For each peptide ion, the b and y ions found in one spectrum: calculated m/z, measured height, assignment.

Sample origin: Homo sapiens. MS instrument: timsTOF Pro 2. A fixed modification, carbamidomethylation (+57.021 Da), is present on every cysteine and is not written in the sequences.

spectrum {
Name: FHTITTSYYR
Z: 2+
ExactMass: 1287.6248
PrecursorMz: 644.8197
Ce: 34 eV
<mz>285.135</mz><i>82</i> (b2)
<mz>386.182</mz><i>26</i> (b3)
<mz>499.266</mz><i>11</i> (b4)
<mz>501.246</mz><i>15</i> (y3)
<mz>588.278</mz><i>10</i> (y4)
<mz>689.325</mz><i>52</i> (y5)
<mz>788.394</mz><i>24</i> (b7)
<mz>790.373</mz><i>55</i> (y6)
<mz>903.457</mz><i>24</i> (y7)
<mz>1004.505</mz><i>100</i> (y8)
<mz>1141.564</mz><i>23</i> (y9)
}

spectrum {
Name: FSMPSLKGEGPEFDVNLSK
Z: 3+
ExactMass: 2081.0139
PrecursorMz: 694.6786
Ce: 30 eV
<mz>235.108</mz><i>43</i> (b2)
<mz>347.229</mz><i>16</i> (y3)
<mz>366.148</mz><i>7</i> (b3)
<mz>461.272</mz><i>35</i> (y4)
<mz>524.769</mz><i>41</i> (y9^2)
<mz>553.280</mz><i>17</i> (y10^2)
<mz>560.340</mz><i>44</i> (y5)
<mz>630.800</mz><i>44</i> (b12^2)
<mz>663.317</mz><i>19</i> (b6)
<mz>675.367</mz><i>14</i> (y6)
<mz>704.334</mz><i>23</i> (b13^2)
<mz>710.359</mz><i>37</i> (y13^2)
<mz>766.901</mz><i>51</i> (y14^2)
<mz>791.412</mz><i>15</i> (b7)
<mz>810.417</mz><i>27</i> (y15^2)
<mz>822.436</mz><i>6</i> (y7)
<mz>858.944</mz><i>100</i> (y16^2)
<mz>924.464</mz><i>54</i> (y17^2)
<mz>951.478</mz><i>13</i> (y8)
<mz>967.980</mz><i>40</i> (y18^2)
<mz>977.476</mz><i>29</i> (b9)
<mz>1034.498</mz><i>30</i> (b10)
<mz>1048.531</mz><i>12</i> (y9)
<mz>1234.595</mz><i>6</i> (y11)
<mz>1260.593</mz><i>30</i> (b12)
<mz>1291.616</mz><i>18</i> (y12)
}

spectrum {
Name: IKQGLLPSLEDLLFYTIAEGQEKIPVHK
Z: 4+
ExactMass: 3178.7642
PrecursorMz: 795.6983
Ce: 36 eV
<mz>284.172</mz><i>36</i> (y2)
<mz>383.240</mz><i>31</i> (y3)
<mz>427.266</mz><i>20</i> (b4)
<mz>475.805</mz><i>42</i> (b9^2)
<mz>480.293</mz><i>82</i> (y4)
<mz>489.790</mz><i>39</i> (y8^2)
<mz>518.301</mz><i>34</i> (y9^2)
<mz>540.327</mz><i>35</i> (b10^2)
<mz>540.350</mz><i>26</i> (b5)
<mz>593.377</mz><i>26</i> (y5)
<mz>597.840</mz><i>100</i> (b11^2)
<mz>618.341</mz><i>43</i> (y11^2)
<mz>653.434</mz><i>43</i> (b6)
<mz>654.382</mz><i>18</i> (b12^2)
<mz>674.883</mz><i>41</i> (y12^2)
<mz>710.924</mz><i>21</i> (b13^2)
<mz>721.472</mz><i>11</i> (y6)
<mz>725.407</mz><i>45</i> (y13^2)
<mz>750.487</mz><i>25</i> (b7)
<mz>784.458</mz><i>21</i> (b14^2)
<mz>806.938</mz><i>20</i> (y14^2)
<mz>850.515</mz><i>25</i> (y7)
<mz>880.473</mz><i>68</i> (y15^2)
<mz>916.514</mz><i>9</i> (b16^2)
<mz>937.015</mz><i>71</i> (y16^2)
<mz>950.603</mz><i>22</i> (b9)
<mz>973.056</mz><i>22</i> (b17^2)
<mz>978.573</mz><i>38</i> (y8)
<mz>1035.595</mz><i>10</i> (y9)
<mz>1051.070</mz><i>55</i> (y18^2)
<mz>1115.591</mz><i>44</i> (y19^2)
<mz>1165.636</mz><i>21</i> (b21^2)
<mz>1194.673</mz><i>9</i> (b11)
<mz>1235.674</mz><i>9</i> (y11)
<mz>1307.757</mz><i>9</i> (b12)
<mz>1348.758</mz><i>11</i> (y12)
<mz>1567.909</mz><i>9</i> (b14)
}